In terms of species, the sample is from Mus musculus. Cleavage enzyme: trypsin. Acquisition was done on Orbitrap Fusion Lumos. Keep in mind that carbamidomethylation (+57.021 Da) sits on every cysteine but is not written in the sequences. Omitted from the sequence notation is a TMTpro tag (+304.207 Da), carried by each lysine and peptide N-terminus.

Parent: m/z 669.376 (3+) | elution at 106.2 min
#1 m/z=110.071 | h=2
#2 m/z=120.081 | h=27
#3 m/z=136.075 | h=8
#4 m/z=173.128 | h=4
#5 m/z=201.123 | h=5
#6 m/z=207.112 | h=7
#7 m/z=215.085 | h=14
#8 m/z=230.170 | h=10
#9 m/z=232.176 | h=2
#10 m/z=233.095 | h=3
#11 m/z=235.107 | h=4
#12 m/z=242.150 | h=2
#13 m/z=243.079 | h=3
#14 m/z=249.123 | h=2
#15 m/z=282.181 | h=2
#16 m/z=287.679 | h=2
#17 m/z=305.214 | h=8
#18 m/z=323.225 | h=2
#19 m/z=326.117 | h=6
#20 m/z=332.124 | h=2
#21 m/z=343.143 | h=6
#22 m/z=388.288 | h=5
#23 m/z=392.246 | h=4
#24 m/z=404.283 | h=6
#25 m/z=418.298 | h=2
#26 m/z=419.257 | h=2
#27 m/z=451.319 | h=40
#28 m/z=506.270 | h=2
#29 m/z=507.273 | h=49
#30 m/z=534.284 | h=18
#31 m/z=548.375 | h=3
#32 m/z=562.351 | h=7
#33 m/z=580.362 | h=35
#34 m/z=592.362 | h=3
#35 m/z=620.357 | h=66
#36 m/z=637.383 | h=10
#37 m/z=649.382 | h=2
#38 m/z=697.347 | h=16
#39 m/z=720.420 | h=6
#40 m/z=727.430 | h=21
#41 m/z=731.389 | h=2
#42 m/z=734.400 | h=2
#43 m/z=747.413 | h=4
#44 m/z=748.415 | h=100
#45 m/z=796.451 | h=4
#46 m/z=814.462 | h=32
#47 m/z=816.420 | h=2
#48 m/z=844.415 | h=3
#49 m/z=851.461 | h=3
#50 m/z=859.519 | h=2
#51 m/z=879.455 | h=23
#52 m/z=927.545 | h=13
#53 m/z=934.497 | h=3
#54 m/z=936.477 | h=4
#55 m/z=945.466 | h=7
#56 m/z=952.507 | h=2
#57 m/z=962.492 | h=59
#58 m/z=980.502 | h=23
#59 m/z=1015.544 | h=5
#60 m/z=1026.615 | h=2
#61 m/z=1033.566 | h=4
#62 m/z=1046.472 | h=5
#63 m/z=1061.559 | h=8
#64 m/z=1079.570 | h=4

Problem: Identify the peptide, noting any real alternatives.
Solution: SDLQMTVLSFEK [secure]

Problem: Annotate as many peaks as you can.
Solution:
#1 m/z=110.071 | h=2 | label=?
#2 m/z=120.081 | h=27 | label=imm. F
#3 m/z=136.075 | h=8 | label=?
#4 m/z=173.128 | h=4 | label=internal-TV-CO
#5 m/z=201.123 | h=5 | label=internal-TV
#6 m/z=207.112 | h=7 | label=internal-SF-CO
#7 m/z=215.085 | h=14 | label=internal-MT-H2O
#8 m/z=230.170 | h=10 | label=?
#9 m/z=232.176 | h=2 | label=?
#10 m/z=233.095 | h=3 | label=internal-MT
#11 m/z=235.107 | h=4 | label=internal-SF
#12 m/z=242.150 | h=2 | label=internal-LQ
#13 m/z=243.079 | h=3 | label=?
#14 m/z=249.123 | h=2 | label=?
#15 m/z=282.181 | h=2 | label=?
#16 m/z=287.679 | h=2 | label=?
#17 m/z=305.214 | h=8 | label=cleaved tag
#18 m/z=323.225 | h=2 | label=?
#19 m/z=326.117 | h=6 | label=?
#20 m/z=332.124 | h=2 | label=?
#21 m/z=343.143 | h=6 | label=?
#22 m/z=388.288 | h=5 | label=?
#23 m/z=392.246 | h=4 | label=b1
#24 m/z=404.283 | h=6 | label=?
#25 m/z=418.298 | h=2 | label=?
#26 m/z=419.257 | h=2 | label=?
#27 m/z=451.319 | h=40 | label=y1
#28 m/z=506.270 | h=2 | label=?
#29 m/z=507.273 | h=49 | label=b2
#30 m/z=534.284 | h=18 | label=?
#31 m/z=548.375 | h=3 | label=?
#32 m/z=562.351 | h=7 | label=y2-H2O
#33 m/z=580.362 | h=35 | label=y2
#34 m/z=592.362 | h=3 | label=a3
#35 m/z=620.357 | h=66 | label=b3
#36 m/z=637.383 | h=10 | label=?
#37 m/z=649.382 | h=2 | label=?
#38 m/z=697.347 | h=16 | label=?
#39 m/z=720.420 | h=6 | label=a4
#40 m/z=727.430 | h=21 | label=y3
#41 m/z=731.389 | h=2 | label=b4-NH3
#42 m/z=734.400 | h=2 | label=?
#43 m/z=747.413 | h=4 | label=?
#44 m/z=748.415 | h=100 | label=b4
#45 m/z=796.451 | h=4 | label=y4-H2O
#46 m/z=814.462 | h=32 | label=y4
#47 m/z=816.420 | h=2 | label=?
#48 m/z=844.415 | h=3 | label=?
#49 m/z=851.461 | h=3 | label=a5
#50 m/z=859.519 | h=2 | label=?
#51 m/z=879.455 | h=23 | label=b5
#52 m/z=927.545 | h=13 | label=y5
#53 m/z=934.497 | h=3 | label=?
#54 m/z=936.477 | h=4 | label=?
#55 m/z=945.466 | h=7 | label=?
#56 m/z=952.507 | h=2 | label=a6
#57 m/z=962.492 | h=59 | label=b6-H2O
#58 m/z=980.502 | h=23 | label=b6
#59 m/z=1015.544 | h=5 | label=?
#60 m/z=1026.615 | h=2 | label=y6
#61 m/z=1033.566 | h=4 | label=?
#62 m/z=1046.472 | h=5 | label=?
#63 m/z=1061.559 | h=8 | label=b7-H2O
#64 m/z=1079.570 | h=4 | label=b7

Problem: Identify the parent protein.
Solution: Ubiquitin-like modifier-activating enzyme 6 (Uba6, Q8C7R4), residues 840 to 851.

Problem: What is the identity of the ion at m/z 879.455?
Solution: That peak, m/z 879.455, is b5: the first 5 residues (SDLQM), charge 1+.